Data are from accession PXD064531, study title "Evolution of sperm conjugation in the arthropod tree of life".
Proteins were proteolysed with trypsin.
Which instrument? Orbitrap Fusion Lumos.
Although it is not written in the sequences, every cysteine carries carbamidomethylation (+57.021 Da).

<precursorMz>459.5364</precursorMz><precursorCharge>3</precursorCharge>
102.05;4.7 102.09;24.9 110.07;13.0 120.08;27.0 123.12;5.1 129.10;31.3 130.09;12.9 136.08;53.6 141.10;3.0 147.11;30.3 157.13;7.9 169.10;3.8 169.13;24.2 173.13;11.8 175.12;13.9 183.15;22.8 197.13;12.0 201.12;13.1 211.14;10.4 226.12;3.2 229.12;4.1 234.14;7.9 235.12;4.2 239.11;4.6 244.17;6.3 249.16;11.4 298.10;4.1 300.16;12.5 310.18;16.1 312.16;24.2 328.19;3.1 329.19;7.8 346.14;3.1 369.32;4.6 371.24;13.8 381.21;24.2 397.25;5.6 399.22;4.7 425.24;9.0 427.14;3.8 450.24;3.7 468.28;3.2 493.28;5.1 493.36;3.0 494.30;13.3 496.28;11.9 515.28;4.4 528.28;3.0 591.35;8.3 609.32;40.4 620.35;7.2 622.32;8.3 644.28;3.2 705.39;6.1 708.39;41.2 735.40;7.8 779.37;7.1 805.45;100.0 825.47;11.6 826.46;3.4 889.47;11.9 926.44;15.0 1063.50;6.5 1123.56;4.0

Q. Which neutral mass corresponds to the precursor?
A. Evaluating 3 × (m/z − 1.00728) gives 1375.587 Da.

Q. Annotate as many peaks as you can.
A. 147.11 [y1], 234.14 [y2], 381.21 [y3], 528.28 [y4], 298.10 [b2], 427.14 [b3], 129.10 [y1-H2O], 130.09 [y1-NH3], 102.05 [immonium E], 110.07 [immonium H], 120.08 [immonium F], 136.08 [immonium Y]

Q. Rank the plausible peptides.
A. CHESYTAFFSK (near certain)

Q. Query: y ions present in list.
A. y1, y2, y3 and y4.